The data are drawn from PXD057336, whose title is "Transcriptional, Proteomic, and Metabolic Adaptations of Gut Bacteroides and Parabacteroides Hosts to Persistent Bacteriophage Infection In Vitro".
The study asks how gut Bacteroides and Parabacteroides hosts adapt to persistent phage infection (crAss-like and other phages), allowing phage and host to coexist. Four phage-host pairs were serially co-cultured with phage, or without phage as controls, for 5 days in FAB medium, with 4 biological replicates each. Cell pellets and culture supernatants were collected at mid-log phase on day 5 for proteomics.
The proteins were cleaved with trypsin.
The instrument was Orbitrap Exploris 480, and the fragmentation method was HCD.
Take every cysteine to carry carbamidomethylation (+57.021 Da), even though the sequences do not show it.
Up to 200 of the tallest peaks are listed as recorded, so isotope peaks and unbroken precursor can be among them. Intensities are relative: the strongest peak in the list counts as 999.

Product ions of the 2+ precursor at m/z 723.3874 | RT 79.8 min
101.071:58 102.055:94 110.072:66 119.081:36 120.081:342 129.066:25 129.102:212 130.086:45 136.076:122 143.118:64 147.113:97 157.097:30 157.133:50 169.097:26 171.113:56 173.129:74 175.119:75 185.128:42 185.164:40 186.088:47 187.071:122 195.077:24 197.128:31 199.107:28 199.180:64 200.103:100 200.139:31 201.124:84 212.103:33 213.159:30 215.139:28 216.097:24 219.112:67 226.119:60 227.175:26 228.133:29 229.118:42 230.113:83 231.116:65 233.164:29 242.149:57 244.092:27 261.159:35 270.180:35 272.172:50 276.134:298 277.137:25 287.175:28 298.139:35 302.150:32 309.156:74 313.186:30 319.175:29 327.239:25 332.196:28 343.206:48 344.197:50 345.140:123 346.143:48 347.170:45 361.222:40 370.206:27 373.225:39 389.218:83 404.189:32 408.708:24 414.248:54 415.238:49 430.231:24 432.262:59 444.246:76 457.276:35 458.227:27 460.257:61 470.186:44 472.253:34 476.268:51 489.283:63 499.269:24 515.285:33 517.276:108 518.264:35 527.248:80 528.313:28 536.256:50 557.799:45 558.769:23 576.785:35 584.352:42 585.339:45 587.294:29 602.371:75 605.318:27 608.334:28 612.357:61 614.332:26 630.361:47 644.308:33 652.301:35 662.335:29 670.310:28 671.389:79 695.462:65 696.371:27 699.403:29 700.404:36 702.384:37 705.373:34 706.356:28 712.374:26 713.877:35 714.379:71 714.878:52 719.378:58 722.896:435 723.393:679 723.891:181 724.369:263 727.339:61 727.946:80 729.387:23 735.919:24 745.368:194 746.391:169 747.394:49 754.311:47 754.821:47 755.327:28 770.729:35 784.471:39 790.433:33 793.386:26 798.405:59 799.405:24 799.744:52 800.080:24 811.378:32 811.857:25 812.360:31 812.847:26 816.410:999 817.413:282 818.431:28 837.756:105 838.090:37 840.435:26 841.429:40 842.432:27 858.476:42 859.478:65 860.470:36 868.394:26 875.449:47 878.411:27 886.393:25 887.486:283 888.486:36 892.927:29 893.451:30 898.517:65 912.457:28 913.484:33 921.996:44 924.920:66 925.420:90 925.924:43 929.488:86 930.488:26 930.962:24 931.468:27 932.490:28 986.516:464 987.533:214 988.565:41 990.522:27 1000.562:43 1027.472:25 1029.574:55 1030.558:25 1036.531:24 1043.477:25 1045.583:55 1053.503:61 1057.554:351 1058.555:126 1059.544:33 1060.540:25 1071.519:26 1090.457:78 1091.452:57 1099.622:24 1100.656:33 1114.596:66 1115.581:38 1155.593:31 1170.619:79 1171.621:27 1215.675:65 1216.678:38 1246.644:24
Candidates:
- GAFLAGLPGGEESIK, likely
- GAFLAGIPGGEESIK, long shot
These differ only by I and L, which have the same mass.
Labelled peaks for the leading candidate: 101.07 is a2; 102.06 is Imm-E; 120.08 is Imm-F; 129.07 is b2; 129.10 is y1-H2O; 130.09 is y1-NH3; 147.11 is y1; 212.10 is internal PGG; 242.15 is internal LAG; 244.09 is internal GGE; 276.13 is b3; 277.14 is b3 13C; 332.20 is internal AFL; 361.22 is a4; 389.22 is b4; 408.71 is y8++; 432.26 is a5; 460.26 is b5; 470.19 is internal PGGEE; 476.27 is y4; 489.28 is a6; 499.27 is b6-H2O; 517.28 is b6; 587.29 is y5-H2O; 605.32 is y5; 612.36 is b7-H2O; 630.36 is b7; 662.34 is y6; 714.38 is prec-H2O++; 714.88 is prec-H2O++ 13C; 798.41 is y8-H2O; 799.41 is y8-H2O 13C; 816.41 is y8; 817.41 is y8 13C; 912.46 is y9-NH3; 929.49 is y9; 930.49 is y9 13C; 986.52 is y10; 1057.55 is y11; 1058.56 is y11 13C; 1170.62 is y12; 1171.62 is y12 13C